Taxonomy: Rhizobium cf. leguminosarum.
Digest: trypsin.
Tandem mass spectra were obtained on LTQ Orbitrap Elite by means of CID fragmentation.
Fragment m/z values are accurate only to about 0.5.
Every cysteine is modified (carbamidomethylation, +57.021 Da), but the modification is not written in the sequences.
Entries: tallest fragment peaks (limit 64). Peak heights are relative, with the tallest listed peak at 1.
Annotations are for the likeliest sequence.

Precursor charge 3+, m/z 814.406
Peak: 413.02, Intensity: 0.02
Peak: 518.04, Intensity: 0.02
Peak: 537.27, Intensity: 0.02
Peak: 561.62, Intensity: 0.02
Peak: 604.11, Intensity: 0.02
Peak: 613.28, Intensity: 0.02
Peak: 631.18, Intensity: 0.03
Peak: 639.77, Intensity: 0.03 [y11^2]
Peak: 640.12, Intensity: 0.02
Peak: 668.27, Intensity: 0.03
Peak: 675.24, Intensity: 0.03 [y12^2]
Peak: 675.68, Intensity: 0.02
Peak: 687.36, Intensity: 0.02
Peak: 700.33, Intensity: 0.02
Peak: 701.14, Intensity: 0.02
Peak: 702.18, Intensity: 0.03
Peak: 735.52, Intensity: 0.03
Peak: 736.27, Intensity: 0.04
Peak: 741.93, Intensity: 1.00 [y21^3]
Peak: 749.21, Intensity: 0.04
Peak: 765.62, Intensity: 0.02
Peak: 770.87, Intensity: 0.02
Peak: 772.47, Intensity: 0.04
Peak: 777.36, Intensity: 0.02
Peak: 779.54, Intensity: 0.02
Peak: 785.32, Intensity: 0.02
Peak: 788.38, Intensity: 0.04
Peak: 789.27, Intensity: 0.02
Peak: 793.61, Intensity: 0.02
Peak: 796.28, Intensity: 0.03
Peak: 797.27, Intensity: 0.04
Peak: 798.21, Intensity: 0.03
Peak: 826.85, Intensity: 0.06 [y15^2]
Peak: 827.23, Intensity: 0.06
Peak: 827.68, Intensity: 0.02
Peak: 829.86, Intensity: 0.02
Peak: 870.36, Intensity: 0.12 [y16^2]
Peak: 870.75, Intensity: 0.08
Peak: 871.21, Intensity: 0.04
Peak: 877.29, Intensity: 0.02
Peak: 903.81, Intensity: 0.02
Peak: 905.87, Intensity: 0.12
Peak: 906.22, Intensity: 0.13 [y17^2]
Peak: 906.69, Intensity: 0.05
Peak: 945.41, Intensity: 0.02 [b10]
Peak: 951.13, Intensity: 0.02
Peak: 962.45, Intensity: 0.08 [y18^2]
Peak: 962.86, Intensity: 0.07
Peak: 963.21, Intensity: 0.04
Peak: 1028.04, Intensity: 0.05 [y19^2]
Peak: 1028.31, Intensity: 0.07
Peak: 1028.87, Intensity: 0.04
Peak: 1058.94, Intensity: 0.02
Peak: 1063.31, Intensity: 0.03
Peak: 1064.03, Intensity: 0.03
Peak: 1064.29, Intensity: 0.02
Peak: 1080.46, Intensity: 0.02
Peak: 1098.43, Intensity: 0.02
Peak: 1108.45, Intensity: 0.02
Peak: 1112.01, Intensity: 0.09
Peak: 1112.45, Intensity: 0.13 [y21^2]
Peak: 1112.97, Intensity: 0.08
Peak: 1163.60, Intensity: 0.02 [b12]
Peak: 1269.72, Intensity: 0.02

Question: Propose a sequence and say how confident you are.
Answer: FAPAMLASGVFAGVHSLDFAYNR 0.99

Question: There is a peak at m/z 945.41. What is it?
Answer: At m/z 945.41: b10, corresponding to the first 10 residues (FAPAMLASGV), charge 1+.